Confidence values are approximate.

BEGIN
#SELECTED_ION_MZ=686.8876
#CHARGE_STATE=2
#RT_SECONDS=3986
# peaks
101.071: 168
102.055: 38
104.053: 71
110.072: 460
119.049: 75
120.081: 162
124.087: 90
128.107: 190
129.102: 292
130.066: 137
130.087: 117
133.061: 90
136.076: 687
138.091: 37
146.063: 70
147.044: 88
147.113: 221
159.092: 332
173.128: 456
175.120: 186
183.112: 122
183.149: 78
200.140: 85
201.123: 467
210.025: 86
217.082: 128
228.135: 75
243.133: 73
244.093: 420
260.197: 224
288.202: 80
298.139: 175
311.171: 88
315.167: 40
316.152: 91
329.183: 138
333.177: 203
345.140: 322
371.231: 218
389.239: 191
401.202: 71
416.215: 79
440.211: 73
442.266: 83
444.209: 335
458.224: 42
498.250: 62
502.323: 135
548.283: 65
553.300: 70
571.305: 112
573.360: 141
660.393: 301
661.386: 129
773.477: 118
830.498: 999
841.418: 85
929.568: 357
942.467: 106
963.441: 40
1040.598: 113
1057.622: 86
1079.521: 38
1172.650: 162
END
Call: VTDQVGLSAIELK (99%)
Mods: none
Calculated monoisotopic mass: 1371.7609 Da
Precursor mass error: -0.2 ppm
Matched intensity: 62%
Bonds covered: 11 of 12
From protein: Uncharacterized protein (DPMN_181446, A0A9D4I3Q6)
Location: 55-67
Taxon: Dreissena polymorpha
Neutral mass: 1371.761 Da
Order not fixed by the main ion series: V1-T2
Assignments: 147.113 (y1); 260.197 (y2); 389.239 (y3); 502.323 (y4); 573.360 (y5); 660.393 (y6); 773.477 (y7); 830.498 (y8); 929.568 (y9); 1057.622 (y10); 1172.650 (y11); 201.123 (b2); 316.152 (b3); 444.209 (b4); 129.102 (y1-H2O); 130.087 (y1-NH3); 371.231 (y3-H2O); 1040.598 (y10-NH3); 183.112 (b2-H2O); 298.139 (b3-H2O); 173.128 (a2); 416.215 (a4); 200.140 (internal QV-CO); 217.082 (internal TD); 228.135 (internal QV); 243.133 (internal IE); 244.093 (internal DQ); 329.183 (internal GLSA); 345.140 (internal TDQ); 401.202 (internal SAIE); 101.071 (Q immonium); 102.055 (E immonium)

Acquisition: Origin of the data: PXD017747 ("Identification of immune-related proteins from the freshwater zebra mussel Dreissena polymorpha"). The sample was obtained from Dreissena polymorpha. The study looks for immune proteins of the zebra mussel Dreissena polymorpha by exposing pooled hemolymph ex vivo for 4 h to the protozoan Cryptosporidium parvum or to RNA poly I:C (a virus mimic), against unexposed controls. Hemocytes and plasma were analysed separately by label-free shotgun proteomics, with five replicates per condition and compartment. Digestion enzyme: trypsin. Acquired on Q Exactive HF.